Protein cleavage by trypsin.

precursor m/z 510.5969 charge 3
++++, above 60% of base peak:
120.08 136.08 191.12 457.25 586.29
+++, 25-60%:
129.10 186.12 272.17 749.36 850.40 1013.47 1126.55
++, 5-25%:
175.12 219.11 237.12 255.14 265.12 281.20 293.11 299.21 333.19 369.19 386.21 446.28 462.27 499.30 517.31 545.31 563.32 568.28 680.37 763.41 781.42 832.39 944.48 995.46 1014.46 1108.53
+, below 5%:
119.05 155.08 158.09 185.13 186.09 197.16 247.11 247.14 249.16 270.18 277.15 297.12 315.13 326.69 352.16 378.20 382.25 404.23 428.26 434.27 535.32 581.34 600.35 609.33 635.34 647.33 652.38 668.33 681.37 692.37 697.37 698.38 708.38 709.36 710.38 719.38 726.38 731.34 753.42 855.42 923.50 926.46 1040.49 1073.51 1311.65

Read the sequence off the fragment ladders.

The neutral mass of the precursor (m/z 510.5969, 3+) is 1528.769 Da.

y ions read from the C-terminal end; the starting point is water plus a proton (19.018):
y1 175.12: +156.10 = R
y2 272.17: +97.05 = P
y3 386.21: +114.04 = N
y4 457.25: +71.04 = A
y5 586.29: +129.04 = E
y6 749.36: +163.07 = Y
y7 850.40: +101.04 = T
y8 1013.47: +163.07 = Y
y9 1126.55: +113.08 = L/I
y11 1311.65: +185.10 = a gap (could be A + N, or G + K, or G + Q, in either order)
Delta mass, final y ion to intact peptide (MH+): 218.13 = residues not identified by this step

We read the b series from the N-terminus, starting from a proton (1.007):
b2 219.11: +218.10 = a gap (could be A + F, in either order)
b4 404.23: +185.12 = a gap (could be G + K, in either order)
b5 517.31: +113.08 = L/I
b6 680.37: +163.06 = Y
b7 781.42: +101.05 = T
b8 944.48: +163.06 = Y
b9 1073.51: +129.03 = E

What the steps support is [218.10 Da][185.12 Da]LYTYEANPR; they leave the rest open. L = Leu or Ile.

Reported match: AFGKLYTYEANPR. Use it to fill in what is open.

- AF: calculated 218.106, observed 218.10
- GK: calculated 185.116, observed 185.12
Its calculated mass is 1528.767 Da, and the precursor gives 1528.769.

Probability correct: 0.99
Peak identities:
- F immonium, 120.08
- Y immonium, 136.08
- y1-NH3, 158.09
- y1, 175.12
- int. AN, 186.09
- int. GK, 186.12
- a2, 191.12
- b2, 219.11
- int. YT-CO, 237.12
- int. YT-H2O, 247.11
- int. LY-CO, 249.16
- y2-NH3, 255.14
- int. YT, 265.12
- y2, 272.17
- int. LY, 277.15
- int. YE, 293.11
- int. EAN-H2O, 297.12
- int. GKL, 299.21
- int. EAN, 315.13
- int. FGK, 333.19
- y3-NH3, 369.19
- int. LYT, 378.20
- y3, 386.21
- b4, 404.23
- int. FGKL, 446.28
- y4, 457.25
- int. GKLY, 462.27
- b5-H2O, 499.30
- b5, 517.31
- y5-H2O, 568.28
- y5, 586.29
- y11-H2O++, 647.33
- a6, 652.38
- b6, 680.37
- y6-H2O, 731.34
- y6, 749.36
- a7, 753.42
- b7-H2O, 763.41
- b7, 781.42
- y7-H2O, 832.39
- y7, 850.40
- b8-H2O, 926.46
- b8, 944.48
- y8-H2O, 995.46
- y8, 1013.47
- b9, 1073.51
- y9-H2O, 1108.53
- y9, 1126.55
- y11, 1311.65